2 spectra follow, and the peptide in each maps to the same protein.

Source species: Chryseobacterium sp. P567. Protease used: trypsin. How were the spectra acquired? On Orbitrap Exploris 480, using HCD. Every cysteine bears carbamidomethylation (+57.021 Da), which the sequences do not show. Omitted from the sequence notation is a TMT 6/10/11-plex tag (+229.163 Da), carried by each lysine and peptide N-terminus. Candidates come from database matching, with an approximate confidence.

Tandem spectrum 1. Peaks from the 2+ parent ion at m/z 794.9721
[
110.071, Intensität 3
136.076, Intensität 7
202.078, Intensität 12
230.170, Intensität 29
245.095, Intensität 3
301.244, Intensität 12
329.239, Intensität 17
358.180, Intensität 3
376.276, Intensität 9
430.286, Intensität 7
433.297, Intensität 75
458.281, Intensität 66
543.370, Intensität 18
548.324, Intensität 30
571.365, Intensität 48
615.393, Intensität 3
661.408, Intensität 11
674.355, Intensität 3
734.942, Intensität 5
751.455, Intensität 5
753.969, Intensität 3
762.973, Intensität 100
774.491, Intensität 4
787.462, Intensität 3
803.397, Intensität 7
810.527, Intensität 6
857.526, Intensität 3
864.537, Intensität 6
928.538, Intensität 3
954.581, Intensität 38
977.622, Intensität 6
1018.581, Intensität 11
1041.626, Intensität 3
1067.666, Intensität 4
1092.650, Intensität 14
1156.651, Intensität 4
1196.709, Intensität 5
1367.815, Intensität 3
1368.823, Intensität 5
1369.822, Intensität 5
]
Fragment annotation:
376.276  y1
433.297  y2
548.324  y3
661.408  y4
774.491  y5
1018.581  y7
329.239  b1
458.281  b2
571.365  b3
928.538  b6
1041.626  b7
1156.651  b8
857.526  y6-CH4SO
954.581  y7-CH4SO
1067.666  y8-CH4SO
1196.709  y9-CH4SO
751.455  b5-CH4SO
864.537  b6-CH4SO
977.622  b7-CH4SO
1092.650  b8-CH4SO
301.244  a1
430.286  a2
543.370  a3
762.973  precursor-CH4SO++
245.095  internal PM(+15.99)
358.180  internal IPM(+15.99)
230.170  whole tag
Top candidate: VEIPM(+15.99)IIN(+0.98)GK
Confidence: confident

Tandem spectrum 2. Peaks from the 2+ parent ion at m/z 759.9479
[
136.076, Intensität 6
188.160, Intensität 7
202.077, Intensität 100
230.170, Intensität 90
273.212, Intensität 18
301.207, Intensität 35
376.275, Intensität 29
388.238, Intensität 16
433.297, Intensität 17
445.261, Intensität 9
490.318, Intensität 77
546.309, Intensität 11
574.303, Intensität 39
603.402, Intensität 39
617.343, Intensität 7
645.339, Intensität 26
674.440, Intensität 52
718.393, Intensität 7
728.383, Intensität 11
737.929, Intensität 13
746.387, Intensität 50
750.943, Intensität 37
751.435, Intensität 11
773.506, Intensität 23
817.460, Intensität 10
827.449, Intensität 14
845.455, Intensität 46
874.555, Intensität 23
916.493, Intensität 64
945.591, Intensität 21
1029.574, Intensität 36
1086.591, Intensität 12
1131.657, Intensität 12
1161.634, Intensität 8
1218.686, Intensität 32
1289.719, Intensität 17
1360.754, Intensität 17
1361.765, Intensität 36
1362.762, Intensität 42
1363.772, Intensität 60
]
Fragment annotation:
376.275  y1
433.297  y2
490.318  y3
603.402  y4
674.440  y5
773.506  y6
874.555  y7
945.591  y8
1131.657  y10
1218.686  y11
301.207  b1
388.238  b2
445.261  b3
574.303  b4
645.339  b5
746.387  b6
845.455  b7
916.493  b8
1029.574  b9
1086.591  b10
728.383  b6-H2O
827.449  b7-H2O
273.212  a1
546.309  a4
617.343  a5
718.393  a6
817.460  a7
750.943  precursor-H2O++
751.435  precursor-NH3++
230.170  whole tag
Top candidate: ASGEATVAIGGK
Confidence: confident

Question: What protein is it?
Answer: L-glutamate gamma-semialdehyde dehydrogenase (pruA, A0A1Z3W2Z1, Chryseobacterium indologenes).

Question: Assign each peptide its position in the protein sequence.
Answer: VEIPMIINGK (41-50), ASGEATVAIGGK (387-398).

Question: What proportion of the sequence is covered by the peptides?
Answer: They cover 4% of the protein, 22 of its 541 residues.